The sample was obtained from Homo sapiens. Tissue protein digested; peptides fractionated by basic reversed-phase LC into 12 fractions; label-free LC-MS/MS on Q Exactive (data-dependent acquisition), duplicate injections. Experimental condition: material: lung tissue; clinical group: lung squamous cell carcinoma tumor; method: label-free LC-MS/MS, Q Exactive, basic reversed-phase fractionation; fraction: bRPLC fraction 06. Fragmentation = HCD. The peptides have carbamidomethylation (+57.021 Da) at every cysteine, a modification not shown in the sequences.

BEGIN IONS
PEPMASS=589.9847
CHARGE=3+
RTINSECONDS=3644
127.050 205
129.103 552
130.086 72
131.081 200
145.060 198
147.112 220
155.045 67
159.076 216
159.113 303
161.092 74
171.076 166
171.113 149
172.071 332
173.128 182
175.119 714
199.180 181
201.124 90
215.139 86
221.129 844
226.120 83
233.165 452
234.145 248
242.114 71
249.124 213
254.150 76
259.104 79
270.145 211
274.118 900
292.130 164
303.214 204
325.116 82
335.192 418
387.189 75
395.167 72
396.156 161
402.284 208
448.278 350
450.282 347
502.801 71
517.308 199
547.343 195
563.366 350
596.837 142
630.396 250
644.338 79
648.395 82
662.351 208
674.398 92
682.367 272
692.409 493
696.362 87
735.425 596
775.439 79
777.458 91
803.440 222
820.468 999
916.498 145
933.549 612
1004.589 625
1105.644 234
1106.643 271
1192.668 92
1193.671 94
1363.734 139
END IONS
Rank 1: [Carbamyl]-TFIGNSTAIQELFKR (confidence 99%)
Precursor mass error: +0.4 ppm
Matched intensity: 49%
Bond coverage: 13 of 14
Precursor neutral mass: 1766.932 Da
Annotated peaks: 175.119 (y1 +R), 303.214 (y2 +K), 450.282 (y3 +F), 563.366 (y4 +L), 692.409 (y5 +E), 820.468 (y6 +Q), 933.549 (y7 +I), 1004.589 (y8 +A), 502.801 (y8^2), 1105.644 (y9 +T), 1192.668 (y10 +S), 596.837 (y10^2), 1363.734 (y12 +GN), 682.367 (y12^2), 145.060 (b1 +[Carbamyl]-T), 292.130 (b2 +F), 674.398 (y5-H2O), 803.440 (y6-NH3), 274.118 (b2-H2O), 171.113 (int(IG)), 172.071 (int(GN)), 259.104 (int(GNS)), 1106.643 (y9 13C), 1193.671 (y10 13C)